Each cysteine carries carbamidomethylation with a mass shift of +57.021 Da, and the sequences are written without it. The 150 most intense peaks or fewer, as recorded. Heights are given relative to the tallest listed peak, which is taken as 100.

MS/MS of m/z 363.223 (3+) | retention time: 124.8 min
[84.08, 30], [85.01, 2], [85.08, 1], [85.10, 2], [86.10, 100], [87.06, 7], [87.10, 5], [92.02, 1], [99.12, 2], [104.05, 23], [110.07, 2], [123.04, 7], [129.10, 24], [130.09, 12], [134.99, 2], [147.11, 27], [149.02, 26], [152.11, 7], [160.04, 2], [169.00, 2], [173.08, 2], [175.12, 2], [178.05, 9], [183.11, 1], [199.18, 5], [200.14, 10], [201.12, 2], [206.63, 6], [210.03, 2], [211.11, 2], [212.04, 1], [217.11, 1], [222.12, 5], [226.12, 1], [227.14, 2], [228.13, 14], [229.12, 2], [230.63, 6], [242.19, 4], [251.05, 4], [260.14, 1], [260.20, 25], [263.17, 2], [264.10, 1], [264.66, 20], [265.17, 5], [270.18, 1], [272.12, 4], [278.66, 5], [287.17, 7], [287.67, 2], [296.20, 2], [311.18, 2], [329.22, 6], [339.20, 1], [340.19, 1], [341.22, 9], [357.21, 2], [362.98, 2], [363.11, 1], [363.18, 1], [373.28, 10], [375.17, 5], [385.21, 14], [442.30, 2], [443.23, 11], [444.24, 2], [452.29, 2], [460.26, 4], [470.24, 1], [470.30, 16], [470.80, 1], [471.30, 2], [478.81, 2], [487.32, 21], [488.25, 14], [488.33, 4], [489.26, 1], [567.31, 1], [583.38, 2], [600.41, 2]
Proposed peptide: MKDLLNLLK, probability 99%
Mods: none
Theoretical neutral mass: 1086.6471 Da
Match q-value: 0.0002
Taxon: Pseudomonas aeruginosa
Measured neutral mass: 1086.647 Da
Residues the ladder does not order: none
Assigned peaks:
| m/z | ion |
|---|---|
| 147.11 | y1 +K |
| 260.20 | y2 +L |
| 373.28 | y3 +L |
| 487.32 | y4 +N |
| 600.41 | y5 +L |
| 478.81 | y8++ +KDL |
| 260.14 | b2 +MK |
| 375.17 | b3 +D |
| 488.25 | b4 +L |
| 129.10 | y1-H2O |
| 130.09 | y1-NH3 |
| 242.19 | y2-H2O |
| 470.30 | y4-NH3 |
| 583.38 | y5-NH3 |
| 470.24 | b4-H2O |
| 460.26 | a4 |
| 200.14 | internal LN-CO |
| 201.12 | internal DL-CO |
| 228.13 | internal LN |
| 229.12 | internal DL |
| 341.22 | internal LLN |
| 357.21 | internal KDL |
| 84.08 | immonium K-NH3 |
| 86.10 | immonium L/I |
| 87.06 | immonium N |
| 104.05 | immonium M |
| 85.08 | immonium K-NH3 M+1 |
| 87.10 | immonium L/I M+1 |
| 471.30 | y4-NH3 M+1 |
| 488.33 | y4 M+1 |
| 489.26 | b4 M+1 |

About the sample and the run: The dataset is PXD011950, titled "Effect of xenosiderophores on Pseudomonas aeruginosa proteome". The sample is from Pseudomonas aeruginosa PAO1. The study asks how Pseudomonas aeruginosa changes its proteome when it senses siderophores made by other microbes (xenosiderophores). PAO1 was grown under iron starvation with or without different xenosiderophores, and cell lysates were analysed by shotgun proteomics in biological triplicates. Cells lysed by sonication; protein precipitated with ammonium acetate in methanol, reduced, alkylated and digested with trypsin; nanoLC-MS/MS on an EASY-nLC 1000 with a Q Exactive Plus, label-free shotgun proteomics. Sample conditions: strain: PAO1; material: cell lysate; medium: iron-starvation medium. Protease for the digest: trypsin.